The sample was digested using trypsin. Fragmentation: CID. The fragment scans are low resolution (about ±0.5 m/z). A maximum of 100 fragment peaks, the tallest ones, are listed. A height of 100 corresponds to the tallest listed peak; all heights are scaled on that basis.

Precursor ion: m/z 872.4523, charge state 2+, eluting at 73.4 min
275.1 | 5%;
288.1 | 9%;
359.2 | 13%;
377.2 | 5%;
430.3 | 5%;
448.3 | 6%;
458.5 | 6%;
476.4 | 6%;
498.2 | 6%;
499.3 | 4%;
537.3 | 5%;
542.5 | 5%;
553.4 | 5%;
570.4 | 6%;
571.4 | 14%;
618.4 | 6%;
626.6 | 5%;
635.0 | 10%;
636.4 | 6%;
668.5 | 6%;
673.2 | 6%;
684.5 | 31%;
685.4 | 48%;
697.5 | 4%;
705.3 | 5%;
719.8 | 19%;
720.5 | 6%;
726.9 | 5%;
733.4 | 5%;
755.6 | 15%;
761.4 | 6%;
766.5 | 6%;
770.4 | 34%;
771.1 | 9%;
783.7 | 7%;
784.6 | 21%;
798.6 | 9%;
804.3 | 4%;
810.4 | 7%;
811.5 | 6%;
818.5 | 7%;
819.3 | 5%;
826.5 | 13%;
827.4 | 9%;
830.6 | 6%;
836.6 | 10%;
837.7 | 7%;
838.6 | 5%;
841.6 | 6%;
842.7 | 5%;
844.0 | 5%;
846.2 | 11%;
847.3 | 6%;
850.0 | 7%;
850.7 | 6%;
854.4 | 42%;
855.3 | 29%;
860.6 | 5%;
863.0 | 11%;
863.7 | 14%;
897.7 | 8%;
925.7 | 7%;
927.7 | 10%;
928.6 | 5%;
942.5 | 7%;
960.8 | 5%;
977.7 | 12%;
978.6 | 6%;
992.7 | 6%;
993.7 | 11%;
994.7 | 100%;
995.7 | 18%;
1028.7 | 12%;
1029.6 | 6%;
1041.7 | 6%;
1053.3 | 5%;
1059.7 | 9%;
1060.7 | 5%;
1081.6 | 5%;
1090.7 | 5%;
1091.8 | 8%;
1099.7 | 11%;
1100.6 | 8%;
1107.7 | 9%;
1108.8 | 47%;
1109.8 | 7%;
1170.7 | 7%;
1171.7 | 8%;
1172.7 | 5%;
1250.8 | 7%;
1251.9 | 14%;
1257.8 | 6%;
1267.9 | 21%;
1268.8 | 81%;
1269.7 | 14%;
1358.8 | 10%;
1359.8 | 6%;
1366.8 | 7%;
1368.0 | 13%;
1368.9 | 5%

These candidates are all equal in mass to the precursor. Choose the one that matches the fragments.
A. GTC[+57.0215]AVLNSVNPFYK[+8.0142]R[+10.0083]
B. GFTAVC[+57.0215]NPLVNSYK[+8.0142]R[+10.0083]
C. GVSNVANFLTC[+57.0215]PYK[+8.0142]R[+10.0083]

(B)
b and y ions matched: 4 for A, 20 for B and 2 for C.

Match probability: 99%
Fragment matches:
288.1 b_3-H2O
359.2 b_4-H2O
377.2 b_4
448.3 a_5
458.5 b_5-H2O
476.4 b_5
571.4 y_4
618.4 b_6-H2O
635.0 y_10 2+
636.4 b_6
668.5 y_5-NH3
684.5 y_11 2+
685.4 y_5
733.4 b_7-NH3
766.5 y_6-H2O
770.4 y_13 2+
784.6 y_6
863.7 precursor-H2O 2+
897.7 y_7
942.5 b_9-H2O
977.7 y_8-NH3
978.6 y_8-NH3 M+1
994.7 y_8
995.7 y_8 M+1
1059.7 b_10
1060.7 b_10 M+1
1090.7 y_9-H2O
1108.8 y_9
1109.8 y_9 M+1
1250.8 y_10-H2O
1268.8 y_10
1269.7 y_10 M+1
1368.0 y_11
1368.9 y_11 M+1